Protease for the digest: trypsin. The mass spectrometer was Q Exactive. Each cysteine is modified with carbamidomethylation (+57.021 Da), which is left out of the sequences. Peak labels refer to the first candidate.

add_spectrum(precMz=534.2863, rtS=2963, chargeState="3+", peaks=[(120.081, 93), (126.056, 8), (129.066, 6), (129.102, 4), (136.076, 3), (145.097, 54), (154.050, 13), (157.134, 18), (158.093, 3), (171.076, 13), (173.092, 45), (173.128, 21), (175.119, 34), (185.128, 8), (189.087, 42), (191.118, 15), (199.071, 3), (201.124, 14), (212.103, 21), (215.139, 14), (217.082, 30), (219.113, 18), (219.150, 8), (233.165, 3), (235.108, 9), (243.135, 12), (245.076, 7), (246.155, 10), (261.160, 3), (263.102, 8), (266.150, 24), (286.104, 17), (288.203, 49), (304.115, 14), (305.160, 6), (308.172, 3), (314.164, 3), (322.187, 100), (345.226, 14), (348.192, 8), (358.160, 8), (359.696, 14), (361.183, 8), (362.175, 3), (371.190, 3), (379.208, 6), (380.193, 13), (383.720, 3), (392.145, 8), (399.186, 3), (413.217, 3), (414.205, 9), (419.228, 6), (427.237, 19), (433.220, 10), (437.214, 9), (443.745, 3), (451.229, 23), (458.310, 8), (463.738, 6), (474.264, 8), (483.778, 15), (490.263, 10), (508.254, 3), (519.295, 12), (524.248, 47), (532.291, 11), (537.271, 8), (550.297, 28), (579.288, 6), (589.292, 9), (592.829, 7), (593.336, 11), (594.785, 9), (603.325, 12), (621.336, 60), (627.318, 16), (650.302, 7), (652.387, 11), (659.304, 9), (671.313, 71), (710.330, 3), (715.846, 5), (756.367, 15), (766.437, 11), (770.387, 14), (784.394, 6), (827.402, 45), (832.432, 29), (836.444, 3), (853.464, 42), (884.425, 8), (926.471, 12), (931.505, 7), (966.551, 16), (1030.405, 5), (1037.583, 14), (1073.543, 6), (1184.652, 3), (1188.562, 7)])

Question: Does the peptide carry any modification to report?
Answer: Nope.

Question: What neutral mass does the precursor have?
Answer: 1599.837 Da. Working: subtract the proton mass 1.00728 from the m/z, then multiply by 3.

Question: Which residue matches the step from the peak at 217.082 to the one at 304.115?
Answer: It works out to 87.033, which fits serine (S) (residue mass 87.032).

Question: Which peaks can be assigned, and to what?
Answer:
120.081	F immonium
158.093	y1-NH3
175.119	y1
189.087	a2
199.071	b2-H2O
217.082	b2
286.104	b3-H2O
288.203	y2
304.115	b3
308.172	internal GHI
345.226	y3
348.192	internal SLF
383.720	y7++
399.186	b4-H2O
419.228	internal SLFA
427.237	y8++
458.310	y4
483.778	y9++
519.295	y10++
592.829	y11++
652.387	y6
766.437	y7
836.444	y8-NH3
853.464	y8
966.551	y9
1037.583	y10
1184.652	y11

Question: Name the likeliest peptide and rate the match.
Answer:
1. SESLFALSNGHIGLR	99%
Looks chimeric with: TAIEDFVAEHSDLR (3+), giving b2 173.092, y4 490.263, y5 627.318, y6 756.367, y7 827.402, y8 926.471, y9 1073.543, y10 1188.562